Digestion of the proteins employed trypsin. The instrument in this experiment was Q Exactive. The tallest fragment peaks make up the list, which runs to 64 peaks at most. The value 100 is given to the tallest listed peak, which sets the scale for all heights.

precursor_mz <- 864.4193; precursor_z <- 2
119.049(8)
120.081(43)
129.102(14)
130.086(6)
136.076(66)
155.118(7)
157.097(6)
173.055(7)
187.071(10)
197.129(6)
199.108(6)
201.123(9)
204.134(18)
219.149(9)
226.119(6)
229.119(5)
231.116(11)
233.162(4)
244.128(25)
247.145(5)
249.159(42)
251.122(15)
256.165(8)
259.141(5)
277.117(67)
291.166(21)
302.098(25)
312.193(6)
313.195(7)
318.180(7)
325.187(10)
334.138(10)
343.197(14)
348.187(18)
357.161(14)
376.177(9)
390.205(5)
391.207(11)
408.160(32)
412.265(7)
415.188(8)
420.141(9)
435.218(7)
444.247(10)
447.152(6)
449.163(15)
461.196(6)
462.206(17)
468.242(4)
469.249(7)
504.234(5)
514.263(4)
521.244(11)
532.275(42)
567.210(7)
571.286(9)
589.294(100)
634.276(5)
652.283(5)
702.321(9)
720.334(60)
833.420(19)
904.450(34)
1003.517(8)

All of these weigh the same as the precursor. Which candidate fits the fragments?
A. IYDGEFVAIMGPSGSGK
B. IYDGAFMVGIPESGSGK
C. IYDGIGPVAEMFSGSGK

Which one? A, IYDGEFVAIMGPSGSGK.

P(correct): 99%
Interpreted peaks:
mz,ion
204.134,y2
291.166,y3
348.187,y4
435.218,y5
532.275,y6
589.294,y7
720.334,y8
833.420,y9
904.450,y10
1003.517,y11
129.102,y1-H2O
130.086,y1-NH3
514.263,y6-H2O
571.286,y7-H2O
702.321,y8-H2O
259.141,b2-H2O
249.159,a2
173.055,internal-DG
187.071,internal-GE
219.149,internal-FV-CO
247.145,internal-FV
277.117,internal-EF
302.098,internal-DGE
318.180,internal-FVA
334.138,internal-GEF
120.081,Imm-F
136.076,Imm-Y